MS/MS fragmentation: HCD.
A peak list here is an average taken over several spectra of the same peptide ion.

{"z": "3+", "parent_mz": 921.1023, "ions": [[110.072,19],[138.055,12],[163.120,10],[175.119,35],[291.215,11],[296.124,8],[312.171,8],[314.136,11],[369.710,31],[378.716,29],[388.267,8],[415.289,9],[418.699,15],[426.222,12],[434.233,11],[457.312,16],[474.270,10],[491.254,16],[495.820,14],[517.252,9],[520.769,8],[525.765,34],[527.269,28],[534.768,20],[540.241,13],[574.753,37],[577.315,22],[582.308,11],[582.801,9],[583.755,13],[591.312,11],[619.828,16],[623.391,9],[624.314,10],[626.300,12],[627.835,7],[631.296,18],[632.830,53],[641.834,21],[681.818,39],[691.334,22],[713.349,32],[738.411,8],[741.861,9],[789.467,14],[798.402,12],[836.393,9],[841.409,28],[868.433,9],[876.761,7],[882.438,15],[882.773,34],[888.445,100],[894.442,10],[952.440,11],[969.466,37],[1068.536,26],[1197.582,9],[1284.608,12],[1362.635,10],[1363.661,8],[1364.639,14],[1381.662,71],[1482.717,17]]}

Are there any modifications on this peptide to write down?
The answer is yes: an iTRAQ 4-plex tag on the N-terminus and phosphorylation on S4.

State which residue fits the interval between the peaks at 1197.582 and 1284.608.
The two peaks differ by 87.026; this matches serine (S), residue mass 87.032.

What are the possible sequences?
(itraq4)-RRPS(ph)DENSITPSEVQQWTNHR
Assignment confidence: confident

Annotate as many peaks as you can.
[(110.072, "immonium H"), (175.119, "y1+"), (296.124, "internal PSE-H2O"), (314.136, "internal PSE"), (369.710, "b5-H3PO4++"), (418.699, "b5++"), (426.222, "y3+"), (434.233, "b6-H3PO4++"), (457.312, "b2+"), (491.254, "b7-H3PO4++"), (525.765, "y8-H2O++"), (527.269, "y4+"), (534.768, "y8++"), (540.241, "b7++"), (574.753, "b8-H2O++"), (583.755, "b8++"), (591.312, "b9-H3PO4++"), (623.391, "b4-H3PO4+"), (631.296, "b9-H2O++"), (641.834, "b10-H3PO4++"), (681.818, "b10-H2O++"), (691.334, "y11++"), (713.349, "y5+"), (738.411, "b5-H3PO4+"), (741.861, "y12++"), (798.402, "y13++"), (836.393, "b5+"), (841.409, "y6+"), (888.445, "p-H3PO4+++"), (952.440, "y7-NH3+"), (969.466, "y7+"), (1068.536, "y8+"), (1197.582, "y9+"), (1284.608, "y10+"), (1362.635, "b10-H2O+"), (1364.639, "y11-NH3+"), (1381.662, "y11+"), (1482.717, "y12+")]

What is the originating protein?
Liprin-beta-1 (Ppfibp1, Q8C8U0), residues 750 to 770.

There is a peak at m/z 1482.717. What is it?
m/z 1482.717 is due to y12+, that is, the last 12 residues (TPSEVQQWTNHR), charge 1+.

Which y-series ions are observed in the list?
y1, y3, y4, y5, y6, y7, y8, y9, y10, y11, y12 and y13.

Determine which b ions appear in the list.
b2, b5, b7 and b8.